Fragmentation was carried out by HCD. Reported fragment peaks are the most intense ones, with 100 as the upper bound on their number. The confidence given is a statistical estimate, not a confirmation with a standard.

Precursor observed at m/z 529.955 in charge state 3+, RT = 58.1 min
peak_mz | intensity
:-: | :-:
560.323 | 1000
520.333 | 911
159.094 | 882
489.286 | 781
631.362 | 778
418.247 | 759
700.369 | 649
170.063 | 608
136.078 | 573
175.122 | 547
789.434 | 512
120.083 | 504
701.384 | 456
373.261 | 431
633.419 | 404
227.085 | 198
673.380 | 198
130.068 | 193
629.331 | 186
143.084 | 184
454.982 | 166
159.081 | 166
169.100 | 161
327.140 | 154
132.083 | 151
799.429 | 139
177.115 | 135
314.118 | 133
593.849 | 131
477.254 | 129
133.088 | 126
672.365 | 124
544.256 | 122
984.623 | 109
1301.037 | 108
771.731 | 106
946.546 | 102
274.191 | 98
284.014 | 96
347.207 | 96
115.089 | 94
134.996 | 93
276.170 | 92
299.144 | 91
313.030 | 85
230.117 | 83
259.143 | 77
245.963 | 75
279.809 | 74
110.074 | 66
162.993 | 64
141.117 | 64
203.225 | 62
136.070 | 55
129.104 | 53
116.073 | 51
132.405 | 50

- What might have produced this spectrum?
  RWGSAAAVSAAAAAATR, almost certain, 99%

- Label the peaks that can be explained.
  imm(W) (159.094); y(1)+ (175.122); internal SAA (230.117); y(2)-NH3+ (259.143); y(2)+ (276.170); y(3)+ (347.207); y(4)+ (418.247); y(5)+ (489.286); y(6)+ (560.323); b(6)+ (629.331); y(7)+ (631.362); a(7)+ (672.365); b(7)+ (700.369); y(9)+ (789.434); b(8)+ (799.429)